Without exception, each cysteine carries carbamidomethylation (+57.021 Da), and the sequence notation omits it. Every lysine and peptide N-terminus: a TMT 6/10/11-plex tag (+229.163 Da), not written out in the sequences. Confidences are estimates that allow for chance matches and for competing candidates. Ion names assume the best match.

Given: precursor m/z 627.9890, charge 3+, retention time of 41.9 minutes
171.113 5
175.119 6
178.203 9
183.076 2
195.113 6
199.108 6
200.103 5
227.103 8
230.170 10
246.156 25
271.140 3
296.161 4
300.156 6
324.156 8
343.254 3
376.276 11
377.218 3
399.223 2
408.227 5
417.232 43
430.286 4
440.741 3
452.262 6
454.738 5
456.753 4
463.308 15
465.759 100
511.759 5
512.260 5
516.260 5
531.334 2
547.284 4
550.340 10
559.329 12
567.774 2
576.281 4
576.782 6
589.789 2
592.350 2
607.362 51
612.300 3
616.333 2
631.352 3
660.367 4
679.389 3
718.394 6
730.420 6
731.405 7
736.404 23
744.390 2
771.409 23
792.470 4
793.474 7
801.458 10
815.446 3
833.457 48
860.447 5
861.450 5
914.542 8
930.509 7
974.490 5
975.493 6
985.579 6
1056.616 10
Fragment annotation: 175.119 is y1 +R, 246.156 is y2 +A, 547.284 is y5 +SVD, 660.367 is y6 +L, 731.405 is y7 +A, 860.447 is y8 +E, 974.490 is y9 +N, 343.254 is b1 +L, 430.286 is b2 +S, 559.329 is b3 +E, 771.409 is b5 +PD, 454.738 is b6²⁺ +H, 511.759 is b7²⁺ +N, 576.281 is b8²⁺ +E, 531.334 is a3, 230.170 is intact tag, 512.260 is b7²⁺ isotope, 576.782 is b8²⁺ isotope, 861.450 is y8 isotope, 975.493 is y9 isotope
Proposed sequence: LSEPDHNEALSVDAR
Reliability: confident, 99%
Calculated mass: 1880.9431 Da; Precursor error: +1.1 ppm; Cleavages seen: 11 of 14; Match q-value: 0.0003; Organism: Mus musculus; Stretches of unproven order: P4-D5, S11-D13

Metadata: Sample: Mus musculus. Sample details: run type: fraction series; material: liver; genotype: Hlcs floxed; time: 24 h fasted; tmt mix: eGFP-injected control and iCre-injected Hlcs liver knockout; fraction: 10. Digestion enzyme: trypsin. Instrument: Orbitrap Fusion Lumos; fragmentation: HCD.